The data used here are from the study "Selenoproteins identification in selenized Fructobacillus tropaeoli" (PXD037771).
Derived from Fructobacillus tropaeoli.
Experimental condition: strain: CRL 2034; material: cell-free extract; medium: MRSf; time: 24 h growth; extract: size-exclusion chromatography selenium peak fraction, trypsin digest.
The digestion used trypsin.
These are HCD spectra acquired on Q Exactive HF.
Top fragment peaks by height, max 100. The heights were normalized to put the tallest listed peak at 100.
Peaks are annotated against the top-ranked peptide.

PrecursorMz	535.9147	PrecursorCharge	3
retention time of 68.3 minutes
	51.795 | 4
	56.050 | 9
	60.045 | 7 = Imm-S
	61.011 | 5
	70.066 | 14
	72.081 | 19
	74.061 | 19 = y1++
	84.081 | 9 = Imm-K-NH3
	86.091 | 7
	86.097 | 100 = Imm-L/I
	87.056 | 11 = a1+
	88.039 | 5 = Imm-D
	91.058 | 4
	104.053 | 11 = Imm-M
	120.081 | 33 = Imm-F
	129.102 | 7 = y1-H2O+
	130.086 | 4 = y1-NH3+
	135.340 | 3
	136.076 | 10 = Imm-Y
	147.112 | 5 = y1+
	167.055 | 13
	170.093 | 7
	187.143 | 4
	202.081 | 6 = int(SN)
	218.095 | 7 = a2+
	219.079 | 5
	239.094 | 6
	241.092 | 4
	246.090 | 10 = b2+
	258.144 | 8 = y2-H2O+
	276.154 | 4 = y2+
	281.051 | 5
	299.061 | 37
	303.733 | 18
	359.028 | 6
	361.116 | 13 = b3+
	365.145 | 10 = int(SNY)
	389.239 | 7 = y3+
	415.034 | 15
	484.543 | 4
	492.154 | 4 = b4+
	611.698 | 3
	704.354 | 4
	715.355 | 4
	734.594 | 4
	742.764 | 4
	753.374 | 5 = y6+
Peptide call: NMDMFTLSNYLEK
Est. probability: 99%
Modified residues: none
Calculated mass: 1604.7215 Da
Precursor mass error: +0.5 ppm
Intensity explained: 59%
Bond coverage: 7 of 12
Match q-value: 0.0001
Observed mass: 1604.722 Da
Residues the ladder does not order: N1-M2, F5-L7, S8-Y10